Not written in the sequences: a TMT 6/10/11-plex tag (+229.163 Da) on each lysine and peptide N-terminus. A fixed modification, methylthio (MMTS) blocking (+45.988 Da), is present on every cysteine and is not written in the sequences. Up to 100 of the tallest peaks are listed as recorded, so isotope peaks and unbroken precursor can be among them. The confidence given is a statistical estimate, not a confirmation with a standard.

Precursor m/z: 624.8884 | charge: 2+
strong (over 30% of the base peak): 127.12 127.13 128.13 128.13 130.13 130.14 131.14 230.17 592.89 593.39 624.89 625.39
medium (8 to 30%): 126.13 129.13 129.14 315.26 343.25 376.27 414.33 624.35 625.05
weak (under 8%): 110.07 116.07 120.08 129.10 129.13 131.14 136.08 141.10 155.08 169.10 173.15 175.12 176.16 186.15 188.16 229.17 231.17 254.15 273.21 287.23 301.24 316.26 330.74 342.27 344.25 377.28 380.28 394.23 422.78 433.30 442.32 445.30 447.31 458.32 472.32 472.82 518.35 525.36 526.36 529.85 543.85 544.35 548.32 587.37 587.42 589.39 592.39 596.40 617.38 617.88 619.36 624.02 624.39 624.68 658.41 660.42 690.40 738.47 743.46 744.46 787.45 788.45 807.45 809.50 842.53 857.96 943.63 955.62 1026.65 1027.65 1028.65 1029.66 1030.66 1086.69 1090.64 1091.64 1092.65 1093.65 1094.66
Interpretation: IVM(ox)AAAAK - firm
Modified residues: oxidation on M3; Molecular formula: C50[13C]8H103N11[15N]2O14S; Calculated mass: 1247.7677 Da; Explained intensity: 82%
Peak labels:
592.89: parent-CH4SO 2+
624.89: parent 2+
230.17: tag ion
593.39: parent-CH4SO 2+ isotope
625.39: parent 2+ isotope
128.13: reporter ion
127.13: reporter ion
128.13: reporter ion
130.14: reporter ion
130.13: reporter ion
131.14: reporter ion
127.12: reporter ion
129.13: reporter ion
126.13: reporter ion
129.14: reporter ion
343.25: b1
315.26: a1
376.27: y1
414.33: a2
442.32: b2
842.53: y7-CH4SO
660.42: y5
525.36: b3-CH4SO
518.35: y3
447.31: y2
743.46: y6-CH4SO
596.40: b4-CH4SO
231.17: tag ion isotope
589.39: y4
344.25: b1 isotope
738.47: b6-CH4SO
129.13: reporter ion
316.26: a1 isotope
807.45: y6
377.28: y1 isotope
809.50: b7-CH4SO
744.46: y6-CH4SO isotope
131.14: reporter ion
526.36: b3-CH4SO isotope

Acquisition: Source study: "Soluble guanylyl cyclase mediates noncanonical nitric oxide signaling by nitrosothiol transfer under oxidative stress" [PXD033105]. Species listed for the study: Mus musculus and Rattus norvegicus. Digestion of the proteins employed trypsin. Acquired on Q Exactive HF.